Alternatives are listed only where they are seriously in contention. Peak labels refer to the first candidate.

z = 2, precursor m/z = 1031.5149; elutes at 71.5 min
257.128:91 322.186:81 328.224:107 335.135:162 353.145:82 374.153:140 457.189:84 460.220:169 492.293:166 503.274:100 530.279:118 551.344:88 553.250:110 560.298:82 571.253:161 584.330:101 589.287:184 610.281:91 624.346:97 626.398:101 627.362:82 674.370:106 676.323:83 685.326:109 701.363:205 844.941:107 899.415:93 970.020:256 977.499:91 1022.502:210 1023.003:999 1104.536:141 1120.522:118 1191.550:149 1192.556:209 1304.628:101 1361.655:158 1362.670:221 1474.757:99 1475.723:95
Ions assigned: 322.186 (y2 +FR) | 492.293 (y4 +GI) | 1104.536 (y9) | 1191.550 (y10 +S) | 1304.628 (y11 +I) | 1361.655 (y12 +G) | 1474.757 (y13 +L) | 844.941 (y15^2+ +TL) | 374.153 (b3 +QAC(+71.04)) | 701.363 (b6 +TLL) | 457.189 (b4-H2O) | 571.253 (b5-NH3) | 1022.502 (p-H2O^2+) | 1023.003 (p-NH3^2+) | 328.224 (int TLL) | 460.220 (int AC(+71.04)TL) | 1192.556 (y10 isotope) | 1362.670 (y12 isotope)
Peptide matches:
1. QAC(+71.04)TLLGISESHQMGIFR: 0.90
PTMs: propionamide on C3
Elemental formula: C88H144N26O27S2
Monoisotopic mass: 2061.0136 Da
Error: +0.8 ppm
Bond coverage: 8 of 17
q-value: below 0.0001

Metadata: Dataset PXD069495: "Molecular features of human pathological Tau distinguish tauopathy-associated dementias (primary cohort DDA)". Species of origin: Homo sapiens. Experimental condition: material: cerebral cortex; clinical group: Alzheimer disease; extract: sarkosyl-insoluble fraction. Proteins were cut into peptides with trypsin. The mass spectrometer was timsTOF Pro.